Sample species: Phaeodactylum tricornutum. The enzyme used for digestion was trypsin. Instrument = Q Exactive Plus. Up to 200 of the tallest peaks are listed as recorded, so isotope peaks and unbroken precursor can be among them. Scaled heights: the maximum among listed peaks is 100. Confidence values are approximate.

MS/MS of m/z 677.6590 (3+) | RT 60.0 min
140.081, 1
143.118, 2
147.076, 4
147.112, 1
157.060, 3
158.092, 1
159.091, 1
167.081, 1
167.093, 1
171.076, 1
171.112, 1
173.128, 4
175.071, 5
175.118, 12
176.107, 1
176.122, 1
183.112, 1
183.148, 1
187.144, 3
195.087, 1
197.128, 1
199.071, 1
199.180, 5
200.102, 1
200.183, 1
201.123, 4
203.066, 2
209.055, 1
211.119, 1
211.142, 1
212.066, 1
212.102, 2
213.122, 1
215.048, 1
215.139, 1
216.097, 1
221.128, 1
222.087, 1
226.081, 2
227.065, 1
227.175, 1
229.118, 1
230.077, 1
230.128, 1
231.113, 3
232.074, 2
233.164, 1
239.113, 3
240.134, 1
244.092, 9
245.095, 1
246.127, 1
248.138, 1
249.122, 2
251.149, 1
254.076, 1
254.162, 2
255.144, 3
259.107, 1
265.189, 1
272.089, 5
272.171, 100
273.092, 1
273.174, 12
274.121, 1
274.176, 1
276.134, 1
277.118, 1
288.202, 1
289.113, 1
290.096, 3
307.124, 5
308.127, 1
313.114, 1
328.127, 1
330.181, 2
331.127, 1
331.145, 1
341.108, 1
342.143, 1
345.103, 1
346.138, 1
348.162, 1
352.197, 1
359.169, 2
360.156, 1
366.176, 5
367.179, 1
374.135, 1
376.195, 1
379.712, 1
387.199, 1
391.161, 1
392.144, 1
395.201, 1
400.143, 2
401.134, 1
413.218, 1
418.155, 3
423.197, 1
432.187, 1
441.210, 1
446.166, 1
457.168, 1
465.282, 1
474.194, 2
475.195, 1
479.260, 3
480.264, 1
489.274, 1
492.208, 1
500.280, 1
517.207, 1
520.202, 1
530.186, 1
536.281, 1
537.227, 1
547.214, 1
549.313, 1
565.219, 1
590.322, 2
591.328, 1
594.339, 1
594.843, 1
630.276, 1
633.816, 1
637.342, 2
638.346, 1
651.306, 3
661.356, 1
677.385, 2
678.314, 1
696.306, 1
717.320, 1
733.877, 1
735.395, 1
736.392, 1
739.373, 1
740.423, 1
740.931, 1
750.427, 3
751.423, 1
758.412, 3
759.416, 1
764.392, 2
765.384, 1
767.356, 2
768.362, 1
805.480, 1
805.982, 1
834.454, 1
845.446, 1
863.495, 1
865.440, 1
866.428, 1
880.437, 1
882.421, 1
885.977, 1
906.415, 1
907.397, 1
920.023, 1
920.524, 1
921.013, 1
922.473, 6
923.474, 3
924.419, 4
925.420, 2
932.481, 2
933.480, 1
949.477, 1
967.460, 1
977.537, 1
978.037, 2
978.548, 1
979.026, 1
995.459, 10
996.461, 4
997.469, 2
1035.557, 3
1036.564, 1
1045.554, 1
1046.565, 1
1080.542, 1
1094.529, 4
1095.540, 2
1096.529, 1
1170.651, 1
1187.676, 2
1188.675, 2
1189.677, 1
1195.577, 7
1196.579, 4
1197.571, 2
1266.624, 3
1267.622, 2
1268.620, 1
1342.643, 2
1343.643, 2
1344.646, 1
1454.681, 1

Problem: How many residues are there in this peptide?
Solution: Residue count: 18.

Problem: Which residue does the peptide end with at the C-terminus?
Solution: Arginine [R].

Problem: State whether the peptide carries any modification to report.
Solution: Affirmative: carbamidomethylation on C9.

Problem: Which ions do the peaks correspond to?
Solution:
y1: 175.118
y2: 272.171
y3: 387.199
y4: 500.280
y5: 637.342
y6: 750.427
y7: 865.440
y8: 922.473
y9: 1035.557
y10: 1195.577
y11: 1266.624
y11++: 633.816
y13++: 733.877
b2: 175.071
b3: 290.096
b4: 418.155
b5: 565.219
y1-NH3: 158.092
y2-H2O: 254.162
y2-NH3: 255.144
b2-H2O: 157.060
b3-H2O: 272.089
b4-H2O: 400.143
b4-NH3: 401.134
b5-H2O: 547.214
a2: 147.076
a5: 537.227
VA-CO internal: 143.118
VA internal: 171.112
TV-CO internal: 173.128
TV-H2O internal: 183.112
TV internal: 201.123
SD internal: 203.066
DQ-CO internal: 216.097
FT-CO internal: 221.128
DL internal: 229.118
FT-H2O internal: 231.113
AC(+57.02) internal: 232.074
DQ internal: 244.092
C(+57.02)L-CO internal: 246.127
QF-CO internal: 248.138
FT internal: 249.122
LH internal: 251.149
C(+57.02)L internal: 274.121
QF internal: 276.134
VAC(+57.02) internal: 331.145
DLH internal: 366.176
DQF internal: 391.161
GDLH internal: 423.197
TVAC(+57.02) internal: 432.187
C(+57.02)LGD internal: 446.166
DLHL internal: 479.260
DQFT internal: 492.208
y1 13C: 176.122
DQ internal 13C: 245.095
b3-H2O 13C: 273.092
y2 13C: 273.174
y2 13C2: 274.176
DLH internal 13C: 367.179
DLHL internal 13C: 480.264
y5 13C: 638.346
y8 13C: 923.474
y9 13C: 1036.564
y10 13C: 1196.579
y11 13C: 1267.622
y11 13C2: 1268.620

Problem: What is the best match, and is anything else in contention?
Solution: SSDQFTVAC(+57.02)LGDLHLDPR
Probability: 99%

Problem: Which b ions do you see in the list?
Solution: b2, b3, b4 and b5.

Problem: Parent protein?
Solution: Calcineurin-like phosphoesterase domain-containing protein (PTTT1_LOCUS41649, A0A8J9SC46), residues 36 to 53.

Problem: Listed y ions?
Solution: y1, y2, y3, y4, y5, y6, y7, y8, y9, y10, y11 and y13.

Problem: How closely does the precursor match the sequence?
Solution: The computed m/z is 677.6582; the error is therefore +1.2 ppm.